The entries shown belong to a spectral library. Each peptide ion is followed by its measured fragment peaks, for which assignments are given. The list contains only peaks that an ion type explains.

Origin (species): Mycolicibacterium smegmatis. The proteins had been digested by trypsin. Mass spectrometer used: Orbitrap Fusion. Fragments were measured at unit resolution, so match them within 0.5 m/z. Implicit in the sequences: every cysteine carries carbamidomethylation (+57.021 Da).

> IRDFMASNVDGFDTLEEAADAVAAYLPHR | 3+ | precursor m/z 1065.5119
136.02   488 = imm. Y,
175.15   647 = y1,
312.20   198 = y2,
343.20   253 = y5^2,
357.30   234 = a3,
392.22   263 = y3-17,
409.19   849 = y3,
410.13   186 = y3 M+1,
468.42   273 = b8^2,
522.33   257 = y4,
663.38   267 = b5,
677.45   184 = b12^2,
685.43   363 = y5,
756.40   525 = y6,
757.32   197 = y6 M+1,
827.48   999 = y7,
828.49   358 = y7 M+1,
921.74   184 = y17^2,
926.57   377 = y8,
927.50   209 = y8 M+1,
935.52   276 = b8,
997.57   330 = y9,
998.55   221 = y9 M+1,
1006.54   205 = b18^2 or a9,
1034.50   239 = b9,
1112.65   337 = y10,
1113.69   301 = y10 M+1,
1149.47   285 = b10,
1183.66   437 = y11,
1206.59   184 = b11,
1254.65   374 = y12,
1353.60   175 = b12,
1366.66   149 = y13-17
Estimated confidence: firm

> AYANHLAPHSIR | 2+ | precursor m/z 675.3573
136.09   259 = imm. Y,
157.23   25 = y1-18,
158.08   36 = y1-17,
175.13   352 = y1,
207.22   405 = a2,
217.09   32 = b2-18,
235.15   486 = b2,
288.19   89 = b3-18 or y2,
306.21   184 = b3,
375.32   126 = y3,
465.98   318 = y8^2,
512.32   189 = y4,
522.91   134 = y9^2 or b10-18^2,
529.28   261 = a5,
557.30   223 = b5,
592.39   118 = y5-17,
609.46   888 = y5,
610.43   362 = y5 M+1,
666.74   167 = parent-18^2,
680.42   999 = y6,
681.39   420 = y6 M+1,
741.45   142 = b7,
742.36   59 = b7 M+1,
793.52   738 = y7,
794.50   374 = y7 M+1,
913.49   23 = y8-17,
930.59   227 = y8,
931.57   140 = y8 M+1,
1044.72   110 = y9,
1045.72   77 = y9 M+1,
1098.60   21 = y10-17,
1115.69   142 = y10,
1116.67   54 = y10 M+1
Estimated confidence: firm

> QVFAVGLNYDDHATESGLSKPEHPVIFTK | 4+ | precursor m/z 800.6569
120.21   440 = imm. F,
129.12   999 = y1-18,
136.10   276 = imm. Y,
147.14   292 = y1,
200.22   850 = a2,
210.17   236 = b2-18,
228.14   369 = b2,
248.18   303 = y2,
358.16   497 = b3-17 or b7^2,
395.25   298 = y3,
428.22   153 = b4-18,
508.37   276 = y4,
534.34   215 = y9^2,
704.47   479 = y6,
705.56   231 = y6 M+1,
841.51   159 = y7,
885.68   187 = y16^2,
1067.72   443 = y9,
1068.67   170 = y9 M+1
Estimated confidence: firm

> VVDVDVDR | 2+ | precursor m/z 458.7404
158.09   104 = y1-17,
171.19   999 = a2,
175.12   798 = y1,
199.17   300 = b2,
273.19   148 = y2-17,
290.19   241 = y2,
314.23   136 = b3,
371.26   72 = y3-18,
389.24   463 = y3,
449.78   127 = parent-18^2,
504.25   174 = y4,
603.31   359 = y5,
604.31   100 = y5 M+1,
700.30   46 = y6-18,
718.37   884 = y6,
719.38   204 = y6 M+1,
817.49   205 = y7,
818.43   64 = y7 M+1
Estimated confidence: firm